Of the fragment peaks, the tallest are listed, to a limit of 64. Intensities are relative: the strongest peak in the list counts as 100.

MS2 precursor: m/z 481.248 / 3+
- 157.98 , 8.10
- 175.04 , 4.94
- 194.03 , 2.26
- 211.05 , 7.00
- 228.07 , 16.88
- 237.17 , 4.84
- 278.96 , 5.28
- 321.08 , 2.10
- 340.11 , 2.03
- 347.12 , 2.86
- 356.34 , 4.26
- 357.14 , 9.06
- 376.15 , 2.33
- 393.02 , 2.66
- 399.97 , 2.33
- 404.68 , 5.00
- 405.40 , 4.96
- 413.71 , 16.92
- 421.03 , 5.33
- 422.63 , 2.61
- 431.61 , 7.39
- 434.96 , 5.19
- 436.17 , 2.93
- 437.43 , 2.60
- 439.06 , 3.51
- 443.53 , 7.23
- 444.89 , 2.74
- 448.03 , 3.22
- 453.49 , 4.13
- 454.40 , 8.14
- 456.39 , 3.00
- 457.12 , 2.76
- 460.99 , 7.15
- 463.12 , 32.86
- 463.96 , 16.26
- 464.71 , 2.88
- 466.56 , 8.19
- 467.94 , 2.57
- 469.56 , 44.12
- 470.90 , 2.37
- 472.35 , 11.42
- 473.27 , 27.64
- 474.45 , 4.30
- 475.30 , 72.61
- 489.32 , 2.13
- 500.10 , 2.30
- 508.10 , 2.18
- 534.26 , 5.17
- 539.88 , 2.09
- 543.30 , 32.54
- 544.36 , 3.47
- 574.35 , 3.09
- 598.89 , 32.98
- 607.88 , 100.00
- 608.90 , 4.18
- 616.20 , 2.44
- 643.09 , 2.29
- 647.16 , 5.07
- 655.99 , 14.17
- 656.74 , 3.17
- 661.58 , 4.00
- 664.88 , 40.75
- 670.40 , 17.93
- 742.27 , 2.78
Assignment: LNEC(+57.02)VDHTPK(+229.16)
P(correct): 0.99
Modified residues: carbamidomethylation on C4 and a TMT 6/10/11-plex tag on K10
Molecular formula: C58[13C]4H101N16[15N]O20S
Calculated mass: 1440.7234 Da
Share of listed intensity explained: 61%
Backbone bonds with an ion: 8 of 9
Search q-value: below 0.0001
Protein match: Glutathione S-transferase omega-1 (GSTO1, P78417)
Residues: 189-198
Measured neutral mass: 1440.722 Da
Stretches of unproven order: D6-H7
Assignments: 607.88 (y8(2+)), 475.30 (p-H2O(3+)), 664.88 (y9(2+)), 598.89 (y8-H2O(2+)), 463.12 (y6(2+)), 543.30 (y7(2+)), 473.27 (y2), 413.71 (y5(2+)), 228.07 (b2), 655.99 (y9-H2O(2+)), 357.14 (b3), 454.40 (y6-H2O(2+)), 474.45 (y2+i), 574.35 (y3), 616.20 (b5), 376.15 (y1)

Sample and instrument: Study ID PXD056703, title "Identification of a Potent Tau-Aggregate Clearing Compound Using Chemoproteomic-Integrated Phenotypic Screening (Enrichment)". Organism(s): Homo sapiens. Live SH-SY5Y cells treated with probe (5 µM) ± competitor (25 µM) 30 min; lysis, CuAAC click to biotin-azide, MeOH/CHCl3 precipitation, reduction/alkylation, streptavidin enrichment, on-bead trypsin digestion, TMT labelling, fractionation; Orbitrap Fusion Lumos. Sample conditions: strain: SH-SY5Y; material: cell lysate; extract: streptavidin enrichment of probe-labelled proteins. Protein cleavage by trypsin. Mass spectrometer: Orbitrap Fusion Lumos. Fragmentation method: CID. Fragment m/z values are accurate only to about 0.5.